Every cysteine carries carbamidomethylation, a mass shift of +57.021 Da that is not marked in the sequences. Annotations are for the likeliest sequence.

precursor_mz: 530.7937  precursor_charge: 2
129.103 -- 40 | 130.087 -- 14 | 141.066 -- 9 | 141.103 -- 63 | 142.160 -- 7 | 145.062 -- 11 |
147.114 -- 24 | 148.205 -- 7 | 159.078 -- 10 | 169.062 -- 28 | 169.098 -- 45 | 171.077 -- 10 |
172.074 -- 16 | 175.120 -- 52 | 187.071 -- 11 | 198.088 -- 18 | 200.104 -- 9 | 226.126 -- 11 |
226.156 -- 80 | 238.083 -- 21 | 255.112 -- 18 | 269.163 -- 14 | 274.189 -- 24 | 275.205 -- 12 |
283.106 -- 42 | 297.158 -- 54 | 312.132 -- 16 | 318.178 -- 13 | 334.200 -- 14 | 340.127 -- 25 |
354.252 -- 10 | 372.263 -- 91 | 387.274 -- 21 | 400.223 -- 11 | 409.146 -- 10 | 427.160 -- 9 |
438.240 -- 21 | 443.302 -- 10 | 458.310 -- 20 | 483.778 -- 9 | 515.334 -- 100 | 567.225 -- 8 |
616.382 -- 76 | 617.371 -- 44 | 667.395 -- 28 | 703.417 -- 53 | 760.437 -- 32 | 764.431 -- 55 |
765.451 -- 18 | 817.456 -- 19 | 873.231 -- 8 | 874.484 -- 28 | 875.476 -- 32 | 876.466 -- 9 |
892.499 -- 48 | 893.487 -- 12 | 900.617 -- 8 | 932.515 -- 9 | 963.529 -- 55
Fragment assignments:
m/z 147.114: y1 +K
m/z 275.205: y2 +K
m/z 372.263: y3 +P
m/z 443.302: y4 +A
m/z 617.371: y6 +SS
m/z 764.431: y7 +F
m/z 892.499: y8 +Q
m/z 963.529: y9 +A
m/z 169.098: b2 +PA
m/z 297.158: b3 +Q
m/z 129.103: y1-H2O
m/z 130.087: y1-NH3
m/z 354.252: y3-H2O
m/z 874.484: y8-H2O
m/z 875.476: y8-NH3
m/z 438.240: y8-NH3++
m/z 141.103: a2
m/z 269.163: a3
Interpretation: PAQFSSAPKK
Reliability: very high
Competing matches: none found
Mods: none; Mass error: +1.5 ppm; Observed mass: 1059.573 Da

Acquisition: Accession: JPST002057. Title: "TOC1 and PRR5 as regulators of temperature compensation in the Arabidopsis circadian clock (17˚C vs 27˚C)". Sample species: Arabidopsis thaliana. The study asks how the Arabidopsis circadian clock keeps a near-24 h period across ambient temperatures, focusing on the clock repressors TOC1 and PRR5 and their temperature-dependent ubiquitination and degradation by the E3 ligase LKP2. Cleaved with trypsin. The instrument in this experiment was Orbitrap Exploris 480; ions were fragmented by HCD.